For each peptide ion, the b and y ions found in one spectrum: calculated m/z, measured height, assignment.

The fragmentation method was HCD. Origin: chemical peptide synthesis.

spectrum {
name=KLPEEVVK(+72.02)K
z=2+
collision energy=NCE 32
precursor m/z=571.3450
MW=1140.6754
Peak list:
{147.11, 328}(y1) {242.19, 256}(b2) {339.24, 4}(b3) {347.23, 202}(y2) {398.23, 14}(b7++) {446.30, 155}(y3)
{450.76, 772}(y7++) {468.28, 5}(b4) {507.30, 142}(y8++) {545.37, 78}(y4) {597.32, 21}(b5) {674.41, 122}(y5)
{696.39, 76}(b6) {795.46, 35}(b7) {803.45, 102}(y6) {900.50, 1000}(y7) {1013.59, 53}(y8)
}

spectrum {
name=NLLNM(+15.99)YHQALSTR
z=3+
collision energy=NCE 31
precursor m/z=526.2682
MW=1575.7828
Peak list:
{175.12, 496}(y1) {228.13, 505}(b2) {341.22, 101}(b3) {363.20, 200}(y3) {406.72, 332}(y7++) {476.28, 194}(y4)
{547.32, 555}(y5) {561.77, 191}(y9++) {602.30, 14}(b5) {618.79, 294}(y10++) {675.34, 1000}(y11++) {731.88, 78}(y12++)
{765.36, 11}(b6) {812.44, 135}(y7) {975.50, 218}(y8)
}

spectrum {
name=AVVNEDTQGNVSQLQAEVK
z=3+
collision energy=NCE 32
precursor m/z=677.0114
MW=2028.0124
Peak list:
{147.11, 219}(y1) {171.11, 631}(b2) {246.18, 35}(y2) {270.18, 85}(b3) {344.21, 137}(y6++) {384.22, 356}(b4)
{446.26, 278}(y4) {513.27, 164}(b5) {574.32, 348}(y5) {628.29, 147}(b6) {687.40, 354}(y6) {729.34, 49}(b7)
{815.46, 110}(y7) {857.40, 59}(b8) {880.43, 390}(y16++) {902.49, 1000}(y8) {914.42, 36}(b9) {1001.56, 59}(y9)
{1028.46, 382}(b10) {1115.61, 55}(y10) {1172.63, 19}(y11) {1300.69, 92}(y12)
}

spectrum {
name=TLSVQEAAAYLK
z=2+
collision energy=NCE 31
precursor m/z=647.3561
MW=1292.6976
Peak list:
{147.11, 395}(y1) {215.14, 964}(b2) {260.20, 140}(y2) {302.17, 428}(b3) {318.69, 48}(y6++) {401.24, 39}(b4)
{423.26, 239}(y3) {447.24, 78}(y8++) {540.29, 63}(y10++) {565.33, 239}(y5) {636.37, 486}(y6) {658.34, 189}(b6)
{729.38, 108}(b7) {765.41, 345}(y7) {871.45, 24}(b9) {893.47, 500}(y8) {992.54, 124}(y9) {1079.57, 1000}(y10)
}

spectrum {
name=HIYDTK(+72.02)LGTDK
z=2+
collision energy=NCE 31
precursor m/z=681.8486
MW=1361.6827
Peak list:
{147.11, 152}(y1) {251.15, 1000}(b2) {262.14, 140}(y2) {363.19, 75}(y3) {414.21, 61}(b3) {415.71, 19}(b6++)
{417.73, 1}(y7++) {420.21, 320}(y4) {500.76, 8}(b8++) {529.24, 75}(b4) {533.29, 228}(y5) {551.28, 7}(b9++)
{556.78, 1}(y9++) {630.29, 35}(b5) {733.41, 58}(y6) {830.40, 93}(b6) {834.46, 222}(y7) {943.49, 63}(b7)
{949.48, 152}(y8) {1000.51, 27}(b8) {1101.56, 18}(b9) {1112.55, 979}(y9) {1216.58, 29}(b10) {1225.63, 208}(y10)
}

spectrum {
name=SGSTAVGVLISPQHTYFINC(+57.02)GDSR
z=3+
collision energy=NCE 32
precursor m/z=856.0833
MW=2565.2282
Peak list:
{145.06, 337}(b2) {175.12, 477}(y1) {232.09, 199}(b3) {262.15, 1000}(y2) {333.14, 84}(b4) {404.18, 565}(b5)
{434.20, 101}(y4) {560.27, 96}(b7) {594.23, 28}(y5) {616.77, 44}(y10++) {659.34, 84}(b8) {685.30, 309}(y11++)
{708.27, 387}(y6) {718.38, 6}(b15++) {772.42, 59}(b9) {797.86, 512}(y13++) {821.36, 426}(y7) {841.37, 885}(y14++)
{873.45, 15}(b17++) {885.50, 95}(b10) {897.92, 364}(y15++) {929.99, 34}(b18++) {954.46, 220}(y16++) {968.43, 150}(y8)
{1003.99, 223}(y17++) {1032.50, 675}(y18++) {1067.03, 37}(b20++) {1082.04, 384}(y19++) {1117.55, 29}(y20++) {1131.49, 272}(y9)
{1168.08, 79}(y21++) {1211.59, 17}(y22++) {1232.54, 310}(y10) {1369.60, 246}(y11) {1497.65, 87}(y12) {1594.71, 280}(y13)
{1681.74, 129}(y14) {1794.82, 67}(y15)
}

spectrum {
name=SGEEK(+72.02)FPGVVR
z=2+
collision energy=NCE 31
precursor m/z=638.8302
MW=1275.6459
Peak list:
{145.06, 147}(b2) {175.12, 699}(y1) {274.10, 210}(b3) {274.19, 127}(y2) {337.70, 10}(y6++) {373.26, 6}(y3)
{403.15, 132}(b4) {430.28, 87}(y4) {437.76, 13}(y7++) {502.28, 38}(y8++) {527.33, 1000}(y5) {595.31, 129}(y10++)
{603.26, 133}(b5) {674.40, 769}(y6) {750.33, 41}(b6) {874.51, 307}(y7) {904.40, 9}(b8) {1003.56, 133}(y8)
}

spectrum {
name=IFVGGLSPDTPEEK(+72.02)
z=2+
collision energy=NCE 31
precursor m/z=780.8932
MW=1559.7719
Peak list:
{261.16, 1000}(b2) {360.23, 92}(b3) {417.25, 2}(b4) {444.20, 75}(y7++) {474.27, 96}(b5) {477.22, 35}(y3)
{487.72, 49}(y8++) {572.77, 7}(y10++) {574.27, 522}(y4) {587.36, 20}(b6) {601.28, 19}(y11++) {674.39, 15}(b7)
{675.32, 329}(y5) {790.35, 45}(y6) {886.47, 6}(b9) {887.40, 559}(y7) {974.43, 427}(y8) {1087.52, 22}(y9)
{1144.54, 143}(y10) {1201.56, 600}(y11) {1300.63, 233}(y12) {1447.70, 24}(y13)
}

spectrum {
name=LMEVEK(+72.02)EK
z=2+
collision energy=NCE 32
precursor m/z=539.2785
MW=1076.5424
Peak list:
{147.11, 322}(y1) {245.13, 300}(b2) {276.16, 142}(y2) {352.69, 26}(y5++) {374.17, 178}(b3) {417.22, 24}(y6++)
{476.27, 191}(y3) {482.74, 55}(y7++) {605.31, 354}(y4) {704.38, 367}(y5) {833.43, 1000}(y6) {964.47, 294}(y7)
}